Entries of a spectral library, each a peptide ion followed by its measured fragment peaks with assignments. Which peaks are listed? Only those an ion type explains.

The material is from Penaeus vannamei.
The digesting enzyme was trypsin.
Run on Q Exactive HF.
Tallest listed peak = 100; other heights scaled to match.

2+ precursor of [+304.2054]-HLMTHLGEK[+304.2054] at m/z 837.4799
110.071=27 imm H
305.209=30 cleaved tag
414.273=44 a1
442.269=100 b1
451.316=42 y1
527.356=12 a2
555.353=45 b2
637.380=45 y3
686.398=28 b3
750.467=26 y4
769.428=21 b4-H2O
787.435=14 b4
887.518=17 y5
896.498=11 a5
924.505=24 b5
988.567=17 y6
1037.583=15 b6
1119.605=16 y7
1223.645=13 b8
Reliability: 0.99

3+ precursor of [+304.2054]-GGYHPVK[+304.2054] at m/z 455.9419
110.071=67 imm H
136.076=41 imm Y
305.208=22 cleaved tag
419.254=12 b2
451.314=100 y1
550.384=22 y2
554.321=18 a3
582.317=25 b3
647.436=12 y3
Reliability: 0.95

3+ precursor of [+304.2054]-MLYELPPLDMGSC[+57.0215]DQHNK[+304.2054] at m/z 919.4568
110.071=18 imm H
136.076=28 imm Y
326.171=9 int(PLD)
351.710=12 y3++
408.251=10 a1
423.224=44 int(PPLD)
436.247=66 b1
451.312=41 y1
521.337=11 a2
548.336=10 y2-NH3
549.332=51 b2
565.356=57 y2
690.813=12 y9++
702.416=20 y3
712.394=33 b3
813.444=22 y4-NH3
841.438=100 b4
901.925=56 y13++
954.522=87 b5
1249.580=11 y8
1380.625=9 y9
Reliability: 0.99

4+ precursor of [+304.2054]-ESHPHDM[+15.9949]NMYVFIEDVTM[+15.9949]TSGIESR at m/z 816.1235
110.072=19 imm H
136.076=92 imm Y
175.120=24 y1
262.150=35 y2
358.161=17 int(IED)
391.195=22 y3
561.302=32 y5
634.783=33 b8++
648.330=40 y6
658.342=26 b3
700.303=56 b9++
749.380=44 y7
781.837=100 b10++
831.368=92 b11++
896.417=17 y8
904.906=40 b12++
933.468=33 y9-CH4SO
997.458=26 y9
Reliability: 0.90
Runners-up: [+304.2054]-ESHPHDMNM[+15.9949]YVFIEDVTM[+15.9949]TSGIESR (0.10)